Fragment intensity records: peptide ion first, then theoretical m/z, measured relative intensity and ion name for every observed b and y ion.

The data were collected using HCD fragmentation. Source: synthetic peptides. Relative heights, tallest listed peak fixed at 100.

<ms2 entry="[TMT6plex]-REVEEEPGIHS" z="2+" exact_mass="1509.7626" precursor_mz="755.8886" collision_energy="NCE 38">
<peakList>
<ion mz="243.109" intensity="16" ion="y2"/>
<ion mz="356.193" intensity="31" ion="y3"/>
<ion mz="386.271" intensity="23" ion="b1"/>
<ion mz="413.214" intensity="13" ion="y4"/>
<ion mz="436.737" intensity="8" ion="b5++"/>
<ion mz="501.259" intensity="44" ion="b6++"/>
<ion mz="510.267" intensity="58" ion="y5"/>
<ion mz="515.314" intensity="16" ion="b2"/>
<ion mz="549.785" intensity="38" ion="b7++"/>
<ion mz="578.296" intensity="54" ion="b8++"/>
<ion mz="743.425" intensity="25" ion="b4"/>
<ion mz="872.468" intensity="37" ion="b5"/>
<ion mz="1001.510" intensity="100" ion="b6"/>
<ion mz="1155.584" intensity="90" ion="b8"/>
</peakList>
</ms2>

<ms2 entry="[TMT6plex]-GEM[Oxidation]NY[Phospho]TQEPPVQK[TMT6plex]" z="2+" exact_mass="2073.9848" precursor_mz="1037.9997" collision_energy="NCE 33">
<peakList>
<ion mz="287.192" intensity="4" ion="b1"/>
<ion mz="376.276" intensity="26" ion="y1"/>
<ion mz="416.234" intensity="13" ion="b2"/>
<ion mz="504.334" intensity="21" ion="y2"/>
<ion mz="563.270" intensity="4" ion="b3"/>
<ion mz="603.403" intensity="2" ion="y3"/>
<ion mz="677.313" intensity="2" ion="b4"/>
<ion mz="700.456" intensity="10" ion="y4"/>
<ion mz="797.508" intensity="100" ion="y5"/>
<ion mz="920.342" intensity="4" ion="b5"/>
<ion mz="926.551" intensity="9" ion="y6"/>
<ion mz="1021.390" intensity="3" ion="b6"/>
<ion mz="1054.609" intensity="5" ion="y7"/>
<ion mz="1149.448" intensity="4" ion="b7"/>
<ion mz="1155.657" intensity="5" ion="y8"/>
<ion mz="1278.491" intensity="27" ion="b8"/>
<ion mz="1375.544" intensity="1" ion="b9"/>
<ion mz="1398.687" intensity="2" ion="y9"/>
<ion mz="1512.730" intensity="2" ion="y10"/>
<ion mz="1571.665" intensity="2" ion="b11"/>
<ion mz="1699.724" intensity="2" ion="b12"/>
</peakList>
</ms2>

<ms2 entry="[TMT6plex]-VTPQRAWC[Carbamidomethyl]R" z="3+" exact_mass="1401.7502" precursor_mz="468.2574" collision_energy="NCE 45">
<peakList>
<ion mz="175.119" intensity="74" ion="y1"/>
<ion mz="329.239" intensity="86" ion="b1"/>
<ion mz="335.150" intensity="20" ion="y2"/>
<ion mz="374.687" intensity="2" ion="y5++"/>
<ion mz="406.253" intensity="18" ion="b5++"/>
<ion mz="430.286" intensity="100" ion="b2"/>
<ion mz="441.772" intensity="3" ion="b6++"/>
<ion mz="487.243" intensity="6" ion="y7++"/>
<ion mz="521.229" intensity="23" ion="y3"/>
<ion mz="534.811" intensity="1" ion="b7++"/>
<ion mz="537.767" intensity="3" ion="y8++"/>
<ion mz="592.266" intensity="38" ion="y4"/>
<ion mz="655.398" intensity="9" ion="b4"/>
<ion mz="973.478" intensity="1" ion="y7"/>
</peakList>
</ms2>

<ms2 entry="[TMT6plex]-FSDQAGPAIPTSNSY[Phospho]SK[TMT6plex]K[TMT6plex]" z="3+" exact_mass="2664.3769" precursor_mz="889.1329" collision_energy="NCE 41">
<peakList>
<ion mz="367.270" intensity="2" ion="y2++"/>
<ion mz="376.276" intensity="29" ion="y1"/>
<ion mz="377.239" intensity="23" ion="b1"/>
<ion mz="410.786" intensity="4" ion="y3++"/>
<ion mz="464.271" intensity="14" ion="b2"/>
<ion mz="532.301" intensity="1" ion="y4++"/>
<ion mz="575.817" intensity="6" ion="y5++"/>
<ion mz="579.298" intensity="98" ion="b3"/>
<ion mz="632.839" intensity="2" ion="y6++"/>
<ion mz="676.355" intensity="4" ion="y7++"/>
<ion mz="707.356" intensity="55" ion="b4"/>
<ion mz="726.879" intensity="6" ion="y8++"/>
<ion mz="733.534" intensity="7" ion="y2"/>
<ion mz="775.405" intensity="16" ion="y9++"/>
<ion mz="778.393" intensity="35" ion="b5"/>
<ion mz="820.566" intensity="11" ion="y3"/>
<ion mz="835.415" intensity="100" ion="b6"/>
<ion mz="932.468" intensity="11" ion="b7"/>
<ion mz="1003.505" intensity="45" ion="b8"/>
<ion mz="1063.595" intensity="1" ion="y4"/>
<ion mz="1116.589" intensity="13" ion="b9"/>
<ion mz="1150.627" intensity="3" ion="y5"/>
<ion mz="1351.702" intensity="3" ion="y7"/>
<ion mz="1549.803" intensity="8" ion="y9"/>
</peakList>
</ms2>

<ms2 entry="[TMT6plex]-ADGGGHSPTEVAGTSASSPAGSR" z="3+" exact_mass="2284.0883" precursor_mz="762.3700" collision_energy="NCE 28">
<peakList>
<ion mz="362.682" intensity="26" ion="b6++"/>
<ion mz="406.198" intensity="48" ion="b7++"/>
<ion mz="416.234" intensity="8" ion="b2"/>
<ion mz="487.262" intensity="19" ion="y5"/>
<ion mz="505.249" intensity="18" ion="b9++"/>
<ion mz="569.770" intensity="100" ion="b10++"/>
<ion mz="574.294" intensity="9" ion="y6"/>
<ion mz="587.299" intensity="6" ion="b5"/>
<ion mz="619.304" intensity="87" ion="b11++"/>
<ion mz="654.823" intensity="76" ion="b12++"/>
<ion mz="661.326" intensity="22" ion="y7"/>
<ion mz="683.333" intensity="28" ion="b13++"/>
<ion mz="724.358" intensity="22" ion="b6"/>
<ion mz="732.363" intensity="23" ion="y8"/>
<ion mz="733.857" intensity="17" ion="b14++"/>
<ion mz="737.860" intensity="26" ion="y16++"/>
<ion mz="777.373" intensity="12" ion="b15++"/>
<ion mz="811.390" intensity="47" ion="b7"/>
<ion mz="812.892" intensity="8" ion="b16++"/>
<ion mz="819.396" intensity="35" ion="y9"/>
<ion mz="856.408" intensity="6" ion="b17++"/>
<ion mz="899.924" intensity="7" ion="b18++"/>
<ion mz="920.443" intensity="20" ion="y10"/>
<ion mz="977.465" intensity="78" ion="y11"/>
<ion mz="1048.502" intensity="63" ion="y12"/>
<ion mz="1147.570" intensity="21" ion="y13"/>
<ion mz="1474.713" intensity="11" ion="y16"/>
</peakList>
</ms2>

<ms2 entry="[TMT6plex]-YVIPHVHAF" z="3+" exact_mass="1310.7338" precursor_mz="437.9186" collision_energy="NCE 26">
<peakList>
<ion mz="166.086" intensity="17" ion="y1"/>
<ion mz="237.123" intensity="8" ion="y2"/>
<ion mz="305.658" intensity="2" ion="y5++"/>
<ion mz="354.185" intensity="23" ion="y6++"/>
<ion mz="374.182" intensity="16" ion="y3"/>
<ion mz="393.234" intensity="20" ion="b1"/>
<ion mz="420.252" intensity="20" ion="b5++"/>
<ion mz="469.787" intensity="10" ion="b6++"/>
<ion mz="473.251" intensity="10" ion="y4"/>
<ion mz="492.302" intensity="100" ion="b2"/>
<ion mz="538.316" intensity="32" ion="b7++"/>
<ion mz="573.835" intensity="10" ion="b8++"/>
<ion mz="605.386" intensity="47" ion="b3"/>
<ion mz="610.310" intensity="11" ion="y5"/>
<ion mz="702.439" intensity="1" ion="b4"/>
<ion mz="707.362" intensity="33" ion="y6"/>
<ion mz="839.498" intensity="6" ion="b5"/>
<ion mz="938.566" intensity="11" ion="b6"/>
</peakList>
</ms2>

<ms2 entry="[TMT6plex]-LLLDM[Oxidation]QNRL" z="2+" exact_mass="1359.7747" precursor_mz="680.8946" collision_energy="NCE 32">
<peakList>
<ion mz="288.203" intensity="3" ion="y2"/>
<ion mz="343.254" intensity="51" ion="b1"/>
<ion mz="402.246" intensity="4" ion="y3"/>
<ion mz="456.338" intensity="32" ion="b2"/>
<ion mz="530.305" intensity="5" ion="y4"/>
<ion mz="569.422" intensity="21" ion="b3"/>
<ion mz="615.347" intensity="19" ion="b8++"/>
<ion mz="677.340" intensity="37" ion="y5"/>
<ion mz="684.449" intensity="100" ion="b4"/>
<ion mz="792.367" intensity="5" ion="y6"/>
<ion mz="831.485" intensity="4" ion="b5"/>
<ion mz="905.451" intensity="5" ion="y7"/>
<ion mz="959.543" intensity="3" ion="b6"/>
<ion mz="1018.535" intensity="9" ion="y8"/>
</peakList>
</ms2>

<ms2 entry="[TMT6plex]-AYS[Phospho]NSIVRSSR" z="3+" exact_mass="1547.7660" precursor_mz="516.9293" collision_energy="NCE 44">
<peakList>
<ion mz="175.119" intensity="100" ion="y1"/>
<ion mz="253.146" intensity="6" ion="y4++"/>
<ion mz="262.151" intensity="16" ion="y2"/>
<ion mz="301.207" intensity="65" ion="b1"/>
<ion mz="302.680" intensity="12" ion="y5++"/>
<ion mz="349.183" intensity="65" ion="y3"/>
<ion mz="359.222" intensity="15" ion="y6++"/>
<ion mz="402.738" intensity="19" ion="y7++"/>
<ion mz="459.759" intensity="18" ion="y8++"/>
<ion mz="464.271" intensity="43" ion="b2"/>
<ion mz="505.284" intensity="5" ion="y4"/>
<ion mz="604.353" intensity="9" ion="y5"/>
</peakList>
</ms2>

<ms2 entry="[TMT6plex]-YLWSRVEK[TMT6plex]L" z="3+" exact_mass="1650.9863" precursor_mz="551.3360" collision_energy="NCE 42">
<peakList>
<ion mz="132.102" intensity="6" ion="y1"/>
<ion mz="393.234" intensity="90" ion="b1"/>
<ion mz="437.290" intensity="4" ion="y5++"/>
<ion mz="468.269" intensity="23" ion="b5++"/>
<ion mz="480.806" intensity="6" ion="y6++"/>
<ion mz="489.360" intensity="57" ion="y2"/>
<ion mz="506.318" intensity="100" ion="b2"/>
<ion mz="517.803" intensity="6" ion="b6++"/>
<ion mz="573.845" intensity="16" ion="y7++"/>
<ion mz="582.324" intensity="18" ion="b7++"/>
<ion mz="618.402" intensity="56" ion="y3"/>
<ion mz="630.387" intensity="29" ion="y8++"/>
<ion mz="692.397" intensity="70" ion="b3"/>
<ion mz="717.471" intensity="45" ion="y4"/>
<ion mz="779.429" intensity="17" ion="b4"/>
<ion mz="1163.641" intensity="5" ion="b7"/>
</peakList>
</ms2>